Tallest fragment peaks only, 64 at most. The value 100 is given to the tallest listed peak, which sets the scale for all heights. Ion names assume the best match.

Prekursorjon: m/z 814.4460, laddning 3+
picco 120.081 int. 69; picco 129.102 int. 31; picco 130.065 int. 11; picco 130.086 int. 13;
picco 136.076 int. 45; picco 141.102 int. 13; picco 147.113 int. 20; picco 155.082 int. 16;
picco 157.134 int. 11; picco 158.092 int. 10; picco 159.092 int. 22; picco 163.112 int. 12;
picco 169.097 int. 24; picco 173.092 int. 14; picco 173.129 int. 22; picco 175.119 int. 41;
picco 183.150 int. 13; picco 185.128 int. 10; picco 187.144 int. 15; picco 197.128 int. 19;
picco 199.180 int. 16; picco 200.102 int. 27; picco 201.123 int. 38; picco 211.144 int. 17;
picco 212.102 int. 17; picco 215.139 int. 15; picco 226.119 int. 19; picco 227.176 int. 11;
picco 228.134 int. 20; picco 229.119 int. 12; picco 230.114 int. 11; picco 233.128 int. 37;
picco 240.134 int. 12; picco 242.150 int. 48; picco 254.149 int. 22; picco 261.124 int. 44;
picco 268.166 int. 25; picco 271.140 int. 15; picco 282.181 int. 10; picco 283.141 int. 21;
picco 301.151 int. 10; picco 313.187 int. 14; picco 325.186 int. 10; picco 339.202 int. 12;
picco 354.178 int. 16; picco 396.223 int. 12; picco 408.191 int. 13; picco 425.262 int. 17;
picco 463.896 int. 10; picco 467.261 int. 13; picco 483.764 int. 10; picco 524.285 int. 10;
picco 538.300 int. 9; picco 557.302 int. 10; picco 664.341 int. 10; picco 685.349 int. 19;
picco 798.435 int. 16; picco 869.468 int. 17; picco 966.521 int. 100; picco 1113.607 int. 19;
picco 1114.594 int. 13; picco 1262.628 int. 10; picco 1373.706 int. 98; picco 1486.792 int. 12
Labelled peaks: {"y1+": 175.119, "y3+": 425.262, "y5+": 685.349, "y6+": 798.435, "y7+": 869.468, "y8+": 966.521, "y8++": 483.764, "y9++": 557.302, "y11+": 1373.706, "y12+": 1486.792, "b3+": 242.150, "b4+": 313.187, "y1-NH3+": 158.092, "b5-H2O+": 396.223, "b6-H2O+": 467.261, "b7-H2O+": 538.300, "int PA-CO": 141.102, "int AT-H2O": 155.082, "int AI-CO": 157.134, "int PA": 169.097, "int AT": 173.092, "int SL-CO": 173.129, "int LP-CO": 183.150, "int AI": 185.128, "int LL-CO": 199.180, "int AQ": 200.102, "int SL": 201.123, "int LP": 211.144, "int LL": 227.176, "int PY-CO": 233.128, "int PY": 261.124, "int AAQ": 271.140, "int PAI": 282.181, "int PYF": 408.191, "imm F": 120.081, "imm Y": 136.076}
Candidate: GAIATAAQASLLPYFPAIMEHLR, secure
Modifications: none
Calculated monoisotopic mass: 2440.2937 Da
Mass error: +9.2 ppm
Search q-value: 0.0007
From protein: Importin-4 (IPO4, Q8TEX9)
Position in protein: 505-527
Species: Homo sapiens
Observed mass: 2440.316 Da
Order not fixed by the main ion series: G1-I3, T5-L11, P13-Y14, M19-E20, H21-L22

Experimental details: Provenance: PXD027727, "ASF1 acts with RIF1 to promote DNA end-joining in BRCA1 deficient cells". The analysed material came from Homo sapiens. Streptavidin then S-protein tandem affinity purification from NETN lysates; SDS-PAGE, Coomassie bands excised, in-gel trypsin digestion; nano RP-HPLC 5-35% acetonitrile gradient; Q Exactive HF positive mode DDA; Mascot search. Conditions of this sample: strain: HEK293T; material: cells; genotype: overexpression of SFB-tagged ASF1B; treatment: bait: SFB-ASF1B; extract: tandem affinity purification. Protein digestion was performed with trypsin. Instrument = Q Exactive HF; fragmentation = HCD.